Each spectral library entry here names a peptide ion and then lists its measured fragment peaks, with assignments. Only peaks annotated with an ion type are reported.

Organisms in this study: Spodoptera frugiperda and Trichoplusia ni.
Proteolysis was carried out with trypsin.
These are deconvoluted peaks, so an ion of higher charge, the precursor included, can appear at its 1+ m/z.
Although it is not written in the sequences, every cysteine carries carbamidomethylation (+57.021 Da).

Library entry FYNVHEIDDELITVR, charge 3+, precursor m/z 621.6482
```
120.081	66 imm(F),
136.076	35 imm(Y),
175.119	15 y1,
245.077	3 internal DE,
267.109	3 internal HE,
274.187	8 y2,
278.115	4 internal YN,
283.144	39 a2,
311.138	4 b2,
351.178	4 internal NVH,
375.236	62 y3,
425.187	3 b3,
480.221	8 internal NVHE,
488.318	100 y4,
514.243	3 internal YNVH,
601.405	39 y5,
661.317	9 b5,
712.433	4 y6-H2O,
730.448	17 y6,
776.904	7 y13(2+),
790.354	23 b6,
845.476	14 y7,
903.443	7 b7,
960.493	16 y8,
1018.454	5 b8,
1073.588	27 y9,
1133.485	24 b9,
1202.643	20 y10,
1262.534	56 b10,
1339.680	49 y11,
1375.621	10 b11,
1715.856	19 y14
```
Confidence: confident, 99%

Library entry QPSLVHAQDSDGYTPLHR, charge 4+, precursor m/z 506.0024
```
136.076	29 imm(Y),
175.119	6 y1,
208.108	2 b2-H2O,
209.091	8 b2-NH3,
260.088	1 internal SDG,
296.124	3 b3-NH3,
322.679	3 b6-H2O(2+),
425.264	10 y3,
522.316	100 y4,
623.367	15 y5,
644.353	3 b6-H2O,
645.338	1 b6-NH3,
680.321	1 y12(2+),
690.813	1 b13-H2O(2+),
716.385	1 b7-NH3,
786.423	3 y6,
843.446	8 y7,
958.473	5 y8,
1142.520	4 y10-H2O,
1160.535	12 y10,
1217.554	46 b12-H2O
```
Confidence: confident, 99%